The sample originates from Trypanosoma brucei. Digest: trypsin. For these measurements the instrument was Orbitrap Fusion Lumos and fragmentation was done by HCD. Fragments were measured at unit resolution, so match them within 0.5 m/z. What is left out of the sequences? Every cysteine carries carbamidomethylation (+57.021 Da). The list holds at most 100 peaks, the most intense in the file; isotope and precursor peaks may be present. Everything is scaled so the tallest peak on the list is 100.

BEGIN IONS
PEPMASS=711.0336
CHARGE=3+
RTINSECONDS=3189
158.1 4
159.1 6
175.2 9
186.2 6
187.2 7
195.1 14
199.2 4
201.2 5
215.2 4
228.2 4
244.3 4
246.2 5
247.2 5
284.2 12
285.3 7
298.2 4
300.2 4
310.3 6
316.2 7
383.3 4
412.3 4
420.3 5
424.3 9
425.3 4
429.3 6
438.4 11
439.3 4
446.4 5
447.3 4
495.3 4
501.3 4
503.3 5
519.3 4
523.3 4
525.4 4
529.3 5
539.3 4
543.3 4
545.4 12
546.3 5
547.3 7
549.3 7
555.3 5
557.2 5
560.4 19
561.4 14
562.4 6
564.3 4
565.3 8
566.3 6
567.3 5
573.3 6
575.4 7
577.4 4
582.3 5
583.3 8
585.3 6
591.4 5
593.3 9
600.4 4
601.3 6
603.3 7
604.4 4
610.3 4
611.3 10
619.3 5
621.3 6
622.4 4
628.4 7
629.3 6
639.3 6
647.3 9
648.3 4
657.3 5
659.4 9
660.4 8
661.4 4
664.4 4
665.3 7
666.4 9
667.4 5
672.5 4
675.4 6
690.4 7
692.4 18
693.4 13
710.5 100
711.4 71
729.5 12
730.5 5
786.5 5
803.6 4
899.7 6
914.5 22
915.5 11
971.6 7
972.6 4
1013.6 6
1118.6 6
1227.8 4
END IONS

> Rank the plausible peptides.
  DKTVFVLGEEVGQYQGAYK: 0.99

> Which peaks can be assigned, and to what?
  310.3 y2
  438.4 y4
  729.5 y6
  914.5 y8
  1013.6 y9
  244.3 b2
  591.4 b5
  690.4 b6
  803.6 b7
  495.3 b9 2+
  1118.6 b10
  549.3 y5-NH3
  573.3 b5-H2O
  672.5 b6-H2O
  786.5 b7-NH3
  439.3 y4 isotope
  730.5 y6 isotope
  915.5 y8 isotope

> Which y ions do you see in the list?
y2, y4, y6, y8 and y9.

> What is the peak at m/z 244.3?
m/z 244.3 is identified as b2, representing the first 2 residues (DK), charge 1+.